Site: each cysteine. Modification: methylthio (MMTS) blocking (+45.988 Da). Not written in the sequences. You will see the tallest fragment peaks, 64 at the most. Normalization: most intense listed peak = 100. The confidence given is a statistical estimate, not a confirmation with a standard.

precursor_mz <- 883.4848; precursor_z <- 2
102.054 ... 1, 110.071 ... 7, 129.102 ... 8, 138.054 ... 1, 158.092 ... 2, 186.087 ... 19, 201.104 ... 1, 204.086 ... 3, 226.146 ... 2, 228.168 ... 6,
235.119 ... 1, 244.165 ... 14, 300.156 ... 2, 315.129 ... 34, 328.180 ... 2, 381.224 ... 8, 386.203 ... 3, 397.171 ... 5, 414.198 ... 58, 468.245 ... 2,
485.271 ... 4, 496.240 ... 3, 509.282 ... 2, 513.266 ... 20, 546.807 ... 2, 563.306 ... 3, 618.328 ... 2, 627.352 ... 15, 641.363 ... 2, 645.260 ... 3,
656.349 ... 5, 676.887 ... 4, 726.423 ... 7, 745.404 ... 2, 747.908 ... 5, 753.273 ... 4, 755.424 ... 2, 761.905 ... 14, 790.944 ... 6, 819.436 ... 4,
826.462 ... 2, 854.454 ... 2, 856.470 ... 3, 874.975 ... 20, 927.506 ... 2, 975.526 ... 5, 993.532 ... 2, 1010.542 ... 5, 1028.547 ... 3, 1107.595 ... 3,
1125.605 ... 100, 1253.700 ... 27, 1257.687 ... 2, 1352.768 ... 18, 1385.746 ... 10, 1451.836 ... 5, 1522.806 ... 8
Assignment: NAEVVKPTATVFQHPK, probability 99%
Mods: none; Molecular formula: C80H128N22O23; Theoretical neutral mass: 1764.9523 Da; Intensity explained: 91%; Backbone bonds with an ion: 14 of 15; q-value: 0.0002; Neutral mass: 1764.955 Da
Peaks accounted for: [(244.165, "y2"), (381.224, "y3"), (509.282, "y4"), (656.349, "y5"), (755.424, "y6"), (856.470, "y7"), (927.506, "y8"), (1028.547, "y9"), (1125.605, "y10"), (563.306, "y10++"), (1253.700, "y11"), (627.352, "y11++"), (1352.768, "y12"), (676.887, "y12++"), (1451.836, "y13"), (726.423, "y13++"), (790.944, "y14++"), (826.462, "y15++"), (186.087, "b2"), (315.129, "b3"), (414.198, "b4"), (513.266, "b5"), (641.363, "b6"), (1257.687, "b12"), (1385.746, "b13"), (1522.806, "b14"), (761.905, "b14++"), (129.102, "y1-H2O"), (1010.542, "y9-H2O"), (1107.595, "y10-H2O"), (397.171, "b4-NH3"), (496.240, "b5-NH3"), (993.532, "b10-H2O"), (546.807, "b11-H2O++"), (158.092, "a2"), (386.203, "a4"), (485.271, "a5"), (874.975, "p-NH3++"), (235.119, "internal-HP"), (300.156, "internal-AEV"), (102.054, "imm. E"), (110.071, "imm. H")]

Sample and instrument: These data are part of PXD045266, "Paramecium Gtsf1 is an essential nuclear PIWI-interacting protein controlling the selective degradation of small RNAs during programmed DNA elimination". The sample was prepared from Paramecium triaurelia. The study asks how germline-specific scnRNAs are selected during programmed DNA elimination in Paramecium and identifies Gtsf1 as a Ptiwi09 partner. For the proteomics, 3xFLAG-Ptiwi09-expressing cells and non-transformed control cells near the onset of autogamy were used for anti-FLAG immunoprecipitation. Co-purified proteins were compared by label-free MS: four Ptiwi09 IP replicates against two control IP replicates. The sample: strain: 51; material: whole cells; time: about 1.5 h before onset of autogamy; extract: anti-FLAG immunoprecipitation. Digestion enzyme: trypsin. What were the spectra measured on? LTQ Orbitrap Elite.